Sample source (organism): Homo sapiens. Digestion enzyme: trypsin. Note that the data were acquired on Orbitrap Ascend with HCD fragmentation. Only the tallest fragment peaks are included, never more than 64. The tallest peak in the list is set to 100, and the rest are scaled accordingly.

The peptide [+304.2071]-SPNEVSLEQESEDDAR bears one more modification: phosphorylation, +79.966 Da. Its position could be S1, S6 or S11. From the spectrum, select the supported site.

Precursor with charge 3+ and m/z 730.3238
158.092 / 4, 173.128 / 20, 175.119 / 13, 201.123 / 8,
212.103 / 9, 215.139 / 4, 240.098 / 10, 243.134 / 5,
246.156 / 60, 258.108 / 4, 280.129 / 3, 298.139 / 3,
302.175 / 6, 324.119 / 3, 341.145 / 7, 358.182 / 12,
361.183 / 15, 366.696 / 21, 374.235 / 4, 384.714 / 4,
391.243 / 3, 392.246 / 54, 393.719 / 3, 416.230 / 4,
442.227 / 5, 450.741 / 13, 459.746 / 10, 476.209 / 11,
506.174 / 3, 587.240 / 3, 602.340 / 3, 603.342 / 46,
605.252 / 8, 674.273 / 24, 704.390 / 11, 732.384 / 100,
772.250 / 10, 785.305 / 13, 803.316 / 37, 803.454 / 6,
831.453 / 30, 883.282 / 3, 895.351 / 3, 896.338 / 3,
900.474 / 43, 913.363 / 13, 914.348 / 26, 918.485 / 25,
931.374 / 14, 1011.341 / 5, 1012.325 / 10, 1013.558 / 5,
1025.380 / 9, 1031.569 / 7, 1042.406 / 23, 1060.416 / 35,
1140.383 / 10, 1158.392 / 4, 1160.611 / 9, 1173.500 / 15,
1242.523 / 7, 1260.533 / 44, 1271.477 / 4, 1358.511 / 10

The ion evidence from y(6) at 772.250, b(6) at 918.485 and b(8) at 1160.611 matches a modified S11 and not a modification on S6. The site that agrees with b(1) at 392.246, b(3) at 603.342 and b(4) at 732.384 is S11 and not S1. S11 is the site: [+304.2071]-SPNEVSLEQES[+79.9663]EDDAR.

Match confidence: 0.99
Annotation: 158.092 y(1)-NH3 | 173.128 internal SL-CO | 175.119 y(1) | 201.123 internal SL | 212.103 internal PN | 215.139 internal LE-CO | 240.098 internal EQ-H2O | 243.134 internal LE | 246.156 y(2) | 258.108 internal EQ | 341.145 internal PNE | 361.183 y(3) | 392.246 b(1) | 476.209 y(4) | 506.174 y(8)-H2O++ | 587.240 y(5)-H2O | 603.342 b(3) | 605.252 y(5) | 674.273 y(6)-H3PO4 | 704.390 a(4) | 732.384 b(4) | 772.250 y(6) | 785.305 y(13)-NH3++ | 803.316 y(7)-H3PO4 | 803.454 a(5) | 831.453 b(5) | 883.282 y(7)-H2O | 900.474 b(6)-H2O | 918.485 b(6) | 931.374 y(8)-H3PO4 | 1011.341 y(8)-H2O | 1012.325 y(8)-NH3 | 1013.558 b(7)-H2O | 1031.569 b(7) | 1060.416 y(9)-H3PO4 | 1140.383 y(9)-H2O | 1158.392 y(9) | 1160.611 b(8) | 1173.500 y(10)-H3PO4 | 1260.533 y(11)-H3PO4 | 1271.477 y(10) | 1358.511 y(11)